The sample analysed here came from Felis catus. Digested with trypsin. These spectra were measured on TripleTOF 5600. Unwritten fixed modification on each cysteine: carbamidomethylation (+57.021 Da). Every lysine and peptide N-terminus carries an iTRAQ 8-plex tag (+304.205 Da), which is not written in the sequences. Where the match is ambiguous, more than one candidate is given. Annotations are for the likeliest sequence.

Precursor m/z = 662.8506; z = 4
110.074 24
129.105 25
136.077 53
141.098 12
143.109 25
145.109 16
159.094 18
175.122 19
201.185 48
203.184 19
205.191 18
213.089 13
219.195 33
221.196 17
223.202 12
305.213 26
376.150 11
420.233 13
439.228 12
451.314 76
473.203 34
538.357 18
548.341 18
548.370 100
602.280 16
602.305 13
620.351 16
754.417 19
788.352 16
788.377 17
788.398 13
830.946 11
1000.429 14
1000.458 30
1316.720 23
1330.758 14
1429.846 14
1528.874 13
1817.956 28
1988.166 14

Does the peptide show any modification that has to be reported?
No, none to report.

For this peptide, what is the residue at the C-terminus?
Lysine, i.e. K.

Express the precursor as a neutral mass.
In daltons, 2647.373, from (m/z − 1.00728) × 4.

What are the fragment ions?
| m/z | ion |
|---|---|
| 451.314 | y1 |
| 538.357 | y2 |
| 754.417 | y4 |
| 420.233 | b1 |
| 620.351 | b3 |
| 1330.758 | b6 |
| 830.946 | b9++ |
| 136.077 | immonium Y |
| 305.213 | tag ion |

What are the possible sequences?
{"DSLYKDAMQYASESK": 0.99}

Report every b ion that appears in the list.
b1, b3, b6 and b9.

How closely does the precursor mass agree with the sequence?
Using the theoretical m/z of 662.8556, one obtains an error of -7.5 ppm.

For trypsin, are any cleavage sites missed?
1 in total, after K5.